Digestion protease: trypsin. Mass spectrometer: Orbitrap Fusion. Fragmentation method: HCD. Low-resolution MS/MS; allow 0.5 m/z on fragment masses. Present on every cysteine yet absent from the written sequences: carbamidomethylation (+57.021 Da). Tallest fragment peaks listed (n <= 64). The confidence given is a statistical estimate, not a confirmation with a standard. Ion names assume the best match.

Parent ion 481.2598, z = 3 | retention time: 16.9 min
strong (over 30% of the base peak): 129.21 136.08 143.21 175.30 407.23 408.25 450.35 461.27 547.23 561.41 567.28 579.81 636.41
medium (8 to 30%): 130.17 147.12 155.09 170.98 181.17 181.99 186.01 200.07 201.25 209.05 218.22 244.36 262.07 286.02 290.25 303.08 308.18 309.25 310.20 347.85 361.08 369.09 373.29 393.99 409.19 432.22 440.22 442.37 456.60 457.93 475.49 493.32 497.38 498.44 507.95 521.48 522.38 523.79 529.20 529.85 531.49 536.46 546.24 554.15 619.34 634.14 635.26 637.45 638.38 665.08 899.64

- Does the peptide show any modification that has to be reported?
  No, none.

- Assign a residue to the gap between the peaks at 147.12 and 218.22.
  The difference is 71.10, which corresponds to alanine (A), residue mass 71.04.

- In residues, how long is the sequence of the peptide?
  Number of residues: 14.

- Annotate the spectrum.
  147.12 y(1) +K, 218.22 y(2) +A, 899.64 y(8), 450.35 y(8)(2+), 507.95 y(9)(2+) +D, 536.46 y(10)(2+) +G, 579.81 y(11)(2+) +S, 636.41 y(12)(2+) +L, 170.98 b(2) +AV, 129.21 y(1)-H2O, 143.21 a(2)

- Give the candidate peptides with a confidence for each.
  1. AVLSGDPAQKEQAK [99%]

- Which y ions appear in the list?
  y1, y2, y8, y9, y10, y11 and y12.

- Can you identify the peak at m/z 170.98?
  That's b(2) at m/z 170.98, in other words the first 2 residues (AV), charge 1+.

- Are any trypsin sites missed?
  Total missed: 1 (after K10).